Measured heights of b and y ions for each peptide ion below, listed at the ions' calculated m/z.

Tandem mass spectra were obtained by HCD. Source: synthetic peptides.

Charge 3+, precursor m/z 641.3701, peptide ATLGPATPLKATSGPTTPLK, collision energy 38
147.113 350 y1+
173.092 430 b2+
260.197 170 y2+
343.198 80 b4+
357.250 999 y3+
458.297 130 y4+
550.819 150 y11++
559.345 30 y5+
607.361 20 y12++
655.888 270 y13++
656.398 340 y6+
706.411 110 y14++
713.419 250 y7+
790.456 70 y16++
800.451 270 y8+
818.967 190 y17++
875.509 20 y18++
901.499 320 y9+
972.536 500 y10+
1100.631 230 y11+
1213.715 60 y12+
1310.768 360 y13+

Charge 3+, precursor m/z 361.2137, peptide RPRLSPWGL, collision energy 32
132.102 999 y1+
189.123 390 y2+
205.635 230 b3++
254.161 80 b2+
262.177 70 b4++
305.693 649 b5++
354.219 200 b6++
410.262 40 b3+
447.259 340 b7++
475.770 549 b8++
523.346 80 b4+
610.378 20 b5+
707.431 130 b6+

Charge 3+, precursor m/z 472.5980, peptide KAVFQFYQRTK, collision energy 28
147.113 40 y1+
200.139 40 b2+
248.160 30 y2+
266.664 30 y4++
287.671 60 b5++
299.208 60 b3+
348.195 130 y5++
404.262 100 y3+
421.730 110 y6++
446.276 190 b4+
485.759 90 y7++
532.320 480 y4+
559.293 350 y8++
574.335 210 b5+
584.817 20 b9++
608.827 430 y9++
635.341 40 b10++
644.346 999 y10++
695.383 460 y5+
721.403 120 b6+
842.452 270 y6+
970.510 60 y7+
1117.579 40 y8+

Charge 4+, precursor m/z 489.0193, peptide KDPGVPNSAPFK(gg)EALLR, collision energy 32
175.119 160 y1+
244.129 320 b2+
288.203 140 y2+
297.666 20 b6++
341.182 70 b3+
398.203 450 b4+
401.287 230 y3+
422.256 70 y6++
472.324 400 y4+
486.268 50 y12+++
495.790 90 y7++
497.272 999 b5+
544.317 949 y8++
579.835 90 y9++
594.325 20 b6+
601.367 589 y5+
623.351 50 y10++
680.373 30 y11++
708.367 60 b7+
728.899 80 y12++
795.400 60 b8+
843.505 220 y6+
866.437 20 b9+
990.573 130 y7+
1087.626 250 y8+
1158.663 20 y9+
1245.695 30 y10+

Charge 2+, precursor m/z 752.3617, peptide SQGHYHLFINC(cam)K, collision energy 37
147.113 290 y1+
216.098 170 b2+
307.143 999 y2+
355.654 70 b6++
410.178 390 b4+
412.196 250 b7++
421.186 569 y3+
485.730 160 b8++
534.270 270 y4+
573.242 370 b5+
681.339 430 y5+
710.300 639 b6+
794.423 190 y6+
823.385 529 b7+
931.482 280 y7+
970.453 490 b8+
1083.537 180 b9+
1094.545 130 y8+
1197.580 60 b10+

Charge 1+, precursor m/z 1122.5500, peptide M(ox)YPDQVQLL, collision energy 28
132.102 30 y1+
311.106 180 b2+
373.245 70 y3+
408.159 40 b3+
523.186 100 b4+
600.372 40 y5+
651.244 320 b5+
750.313 829 b6+
812.451 999 y7+
878.371 320 b7+
975.515 80 y8+
991.455 450 b8+

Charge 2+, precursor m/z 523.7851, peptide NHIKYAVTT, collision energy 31
120.066 420 y1+
221.113 839 y2+
252.109 999 b2+
341.692 30 y6++
364.198 60 b6++
365.193 549 b3+
391.219 270 y4+
413.732 130 b7++
464.256 140 b8++
466.764 150 y8++
493.288 90 b4+
656.352 100 b5+
682.377 150 y6+
727.389 420 b6+
795.461 190 y7+
826.457 430 b7+
927.505 70 b8+